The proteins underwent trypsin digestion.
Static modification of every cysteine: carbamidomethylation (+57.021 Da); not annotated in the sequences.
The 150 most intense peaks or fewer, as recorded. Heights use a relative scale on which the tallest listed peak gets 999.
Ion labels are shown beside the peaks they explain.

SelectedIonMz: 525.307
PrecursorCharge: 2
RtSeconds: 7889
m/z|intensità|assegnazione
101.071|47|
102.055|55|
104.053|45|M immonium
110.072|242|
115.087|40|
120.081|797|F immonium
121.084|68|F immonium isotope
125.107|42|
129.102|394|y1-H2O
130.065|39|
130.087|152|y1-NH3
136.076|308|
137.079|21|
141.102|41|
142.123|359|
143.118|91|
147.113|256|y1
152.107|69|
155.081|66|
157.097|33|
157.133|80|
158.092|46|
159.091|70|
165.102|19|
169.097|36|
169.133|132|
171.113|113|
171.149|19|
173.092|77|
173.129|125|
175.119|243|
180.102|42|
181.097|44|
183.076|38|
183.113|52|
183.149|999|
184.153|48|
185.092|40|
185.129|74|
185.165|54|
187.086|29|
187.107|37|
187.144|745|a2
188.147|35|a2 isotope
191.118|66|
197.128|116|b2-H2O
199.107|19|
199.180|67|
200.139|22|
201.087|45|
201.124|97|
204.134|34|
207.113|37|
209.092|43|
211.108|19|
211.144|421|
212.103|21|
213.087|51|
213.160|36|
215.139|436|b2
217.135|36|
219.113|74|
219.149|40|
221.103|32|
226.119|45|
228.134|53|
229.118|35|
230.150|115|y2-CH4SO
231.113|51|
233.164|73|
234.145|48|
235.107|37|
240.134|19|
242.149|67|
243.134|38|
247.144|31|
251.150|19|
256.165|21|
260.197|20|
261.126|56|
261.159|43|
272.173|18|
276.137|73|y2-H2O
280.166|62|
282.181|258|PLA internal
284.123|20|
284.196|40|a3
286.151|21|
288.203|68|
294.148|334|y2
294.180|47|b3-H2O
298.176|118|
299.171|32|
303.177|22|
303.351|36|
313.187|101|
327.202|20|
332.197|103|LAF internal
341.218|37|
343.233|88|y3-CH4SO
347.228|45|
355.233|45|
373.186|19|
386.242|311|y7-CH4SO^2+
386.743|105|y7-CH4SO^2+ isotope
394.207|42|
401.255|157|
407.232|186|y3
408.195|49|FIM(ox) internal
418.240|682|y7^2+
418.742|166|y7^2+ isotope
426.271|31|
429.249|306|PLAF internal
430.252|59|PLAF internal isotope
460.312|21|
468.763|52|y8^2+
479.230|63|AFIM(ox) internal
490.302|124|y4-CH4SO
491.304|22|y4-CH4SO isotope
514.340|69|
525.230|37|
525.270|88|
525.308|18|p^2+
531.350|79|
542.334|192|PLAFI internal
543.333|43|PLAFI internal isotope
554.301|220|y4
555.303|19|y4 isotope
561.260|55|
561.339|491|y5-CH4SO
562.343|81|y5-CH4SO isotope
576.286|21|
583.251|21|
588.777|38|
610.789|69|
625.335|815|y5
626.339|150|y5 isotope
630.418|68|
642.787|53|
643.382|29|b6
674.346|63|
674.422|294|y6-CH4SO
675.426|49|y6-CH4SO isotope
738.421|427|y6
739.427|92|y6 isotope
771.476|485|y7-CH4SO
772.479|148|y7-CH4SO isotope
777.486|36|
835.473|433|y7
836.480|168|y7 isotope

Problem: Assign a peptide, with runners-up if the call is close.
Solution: ITPLAFIM(ox)K
Posterior probability: 0.99
Not ruled out: nothing close

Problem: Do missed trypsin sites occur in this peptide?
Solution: There are none.

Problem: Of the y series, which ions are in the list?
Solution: y1, y2, y3, y4, y5, y6, y7 and y8.

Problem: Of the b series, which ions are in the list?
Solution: b2 and b6.

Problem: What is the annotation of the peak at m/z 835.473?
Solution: m/z 835.473 is due to y7, that is, the last 7 residues (PLAFIMK), charge 1+.